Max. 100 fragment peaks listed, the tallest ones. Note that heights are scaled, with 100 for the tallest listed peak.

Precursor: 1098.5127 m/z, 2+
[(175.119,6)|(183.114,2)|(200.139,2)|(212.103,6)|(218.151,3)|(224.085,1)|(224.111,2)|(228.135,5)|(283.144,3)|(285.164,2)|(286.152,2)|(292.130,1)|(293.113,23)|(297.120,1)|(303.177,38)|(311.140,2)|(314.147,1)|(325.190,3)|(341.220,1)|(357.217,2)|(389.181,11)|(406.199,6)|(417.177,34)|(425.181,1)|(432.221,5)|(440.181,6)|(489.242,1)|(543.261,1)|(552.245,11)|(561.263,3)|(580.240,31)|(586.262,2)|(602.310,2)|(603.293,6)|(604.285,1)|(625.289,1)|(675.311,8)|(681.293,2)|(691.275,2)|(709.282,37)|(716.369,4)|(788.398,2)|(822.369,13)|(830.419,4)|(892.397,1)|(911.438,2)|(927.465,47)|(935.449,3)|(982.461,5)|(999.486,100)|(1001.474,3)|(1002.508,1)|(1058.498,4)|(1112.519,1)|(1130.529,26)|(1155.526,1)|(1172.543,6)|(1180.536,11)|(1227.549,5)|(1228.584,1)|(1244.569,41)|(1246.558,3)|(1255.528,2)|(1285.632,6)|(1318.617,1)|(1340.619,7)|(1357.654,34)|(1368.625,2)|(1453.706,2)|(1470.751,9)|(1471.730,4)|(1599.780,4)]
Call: QSAFYEILNMPNLNEEQR - high, 90%
Mods: none | Monoisotopic mass: 2195.0317 Da | Error: -9.5 ppm | Intensity explained: 77% | Bond coverage: 12 of 17 | Protein: Immunoglobulin G-binding protein A (spa, P38507) | Position in protein: 105-122 | Protein's organism: Staphylococcus aureus | Observed mass: 2195.011 Da | Specificity: one end was not made by the enzyme
Marked peaks:
y1	175.12
y2	303.18
y3	432.22
y4	561.26
y5	675.31
y6	788.40
y8	999.49
y9	1130.53
y10	1244.57
y11	1357.65
y12	1470.75
y13	1599.78
y2-NH3	286.15
y8-NH3	982.46
y9-H2O	1112.52
y10-NH3	1227.55
y11-NH3	1340.62
y12-NH3	1453.71
b4-NH3	417.18
b5-NH3	580.24
b6-NH3	709.28
b7-NH3	822.37
b8-NH3	935.45
b10-NH3	1180.54
int. LN-CO	200.14
int. PN	212.10
int. LN	228.14
int. FY-CO	283.14
int. YE	293.11
int. FY	311.14
int. PNL	325.19
int. ILN	341.22
int. YEI	406.20
int. FYE	440.18

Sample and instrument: The sample was sourced from Saccharomyces cerevisiae. Yeast glass-bead lysis in NP-40 buffer, GFP-Trap immunoprecipitation, on-bead trypsin digest, C18 StageTip cleanup; 30 cm C18 column, 90 min gradient, Q Exactive HF, data-dependent top15 HCD. Conditions of this sample: material: cell lysate; extract: GFP-Trap immunoprecipitate. Proteins were cut into peptides with trypsin. Acquisition was done on Q Exactive HF. The peak lists were processed by MaxQuant, which moves fragments of known charge to their 1+ m/z.